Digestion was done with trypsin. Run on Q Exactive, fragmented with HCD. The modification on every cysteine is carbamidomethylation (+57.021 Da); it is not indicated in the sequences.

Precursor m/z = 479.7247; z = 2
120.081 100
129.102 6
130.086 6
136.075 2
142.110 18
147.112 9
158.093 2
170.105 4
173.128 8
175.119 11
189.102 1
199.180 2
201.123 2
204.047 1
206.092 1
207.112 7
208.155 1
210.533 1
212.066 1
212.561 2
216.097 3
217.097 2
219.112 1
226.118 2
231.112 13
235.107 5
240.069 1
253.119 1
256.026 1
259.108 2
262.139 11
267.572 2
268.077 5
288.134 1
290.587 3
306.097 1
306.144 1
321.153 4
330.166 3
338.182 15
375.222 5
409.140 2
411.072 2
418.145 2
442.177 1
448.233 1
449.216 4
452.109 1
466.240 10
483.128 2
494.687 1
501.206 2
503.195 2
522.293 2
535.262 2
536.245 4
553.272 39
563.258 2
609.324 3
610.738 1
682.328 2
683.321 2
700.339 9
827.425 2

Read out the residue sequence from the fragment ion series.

The precursor ion (m/z 479.7247, charge 2+) has a neutral mass of 957.435 Da.

y ions in order from the C-terminus, measured from water plus a proton (19.018):
y1 175.119: +156.101 = R
y2 338.182: +163.063 = Y
y3 466.240: +128.058 = Q
y4 553.272: +87.032 = S
y5 700.339: +147.067 = F
Remainder from the last y ion to MH+: 258.10 = possibly E + E

What the steps support is [258.10 Da]FSQYR; they leave the rest open.

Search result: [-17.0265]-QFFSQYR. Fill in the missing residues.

- [-17.0265]-QF: calculated 258.100, observed 258.10
Peptide mass: 957.434 Da (calculated).

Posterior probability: 0.99
Peak assignments: immonium F = 120.081; immonium Y = 136.075; y(1)-NH3 = 158.093; y(1) = 175.119; int. FS-CO = 207.112; int. SQ = 216.097; int. FS-H2O = 217.097; a(2) = 231.112; int. FS = 235.107; b(2) = 259.108; y(2)-NH3 = 321.153; y(2) = 338.182; y(3)-H2O = 448.233; y(3)-NH3 = 449.216; y(3) = 466.240; y(4)-H2O = 535.262; y(4)-NH3 = 536.245; y(4) = 553.272; y(5)-H2O = 682.328; y(5) = 700.339